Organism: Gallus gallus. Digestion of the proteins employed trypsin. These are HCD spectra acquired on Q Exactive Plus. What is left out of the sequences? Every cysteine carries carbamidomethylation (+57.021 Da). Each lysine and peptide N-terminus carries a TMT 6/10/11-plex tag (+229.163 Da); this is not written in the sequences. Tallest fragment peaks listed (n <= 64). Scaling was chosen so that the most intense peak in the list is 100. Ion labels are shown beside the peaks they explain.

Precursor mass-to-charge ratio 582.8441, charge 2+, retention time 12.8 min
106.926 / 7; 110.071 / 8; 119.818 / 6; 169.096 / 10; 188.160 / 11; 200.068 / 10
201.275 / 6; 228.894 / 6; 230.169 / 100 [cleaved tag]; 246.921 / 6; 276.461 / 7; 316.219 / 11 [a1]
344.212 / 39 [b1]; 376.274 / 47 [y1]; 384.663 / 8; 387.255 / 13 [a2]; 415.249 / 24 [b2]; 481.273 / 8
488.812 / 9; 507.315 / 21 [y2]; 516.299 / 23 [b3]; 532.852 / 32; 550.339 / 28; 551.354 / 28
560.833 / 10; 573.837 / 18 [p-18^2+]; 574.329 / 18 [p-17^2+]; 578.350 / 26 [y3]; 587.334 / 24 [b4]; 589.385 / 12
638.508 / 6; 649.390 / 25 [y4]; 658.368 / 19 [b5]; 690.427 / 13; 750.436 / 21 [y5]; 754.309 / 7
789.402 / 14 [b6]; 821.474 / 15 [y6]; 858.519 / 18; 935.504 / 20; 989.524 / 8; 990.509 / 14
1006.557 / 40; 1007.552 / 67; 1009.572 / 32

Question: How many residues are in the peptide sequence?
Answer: Residues: 7.

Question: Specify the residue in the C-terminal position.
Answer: K, that is, lysine.

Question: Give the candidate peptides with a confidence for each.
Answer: NATAAMK
Assignment confidence: confident, 99%

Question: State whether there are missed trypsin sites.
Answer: None present.

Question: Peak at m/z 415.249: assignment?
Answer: The identity of the m/z 415.249 peak is b2: the first 2 residues (NA), charge 1+.

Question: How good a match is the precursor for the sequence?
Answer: Error in ppm: -0.2 (calculated m/z 582.8442).

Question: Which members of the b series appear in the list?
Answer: b1, b2, b3, b4, b5 and b6.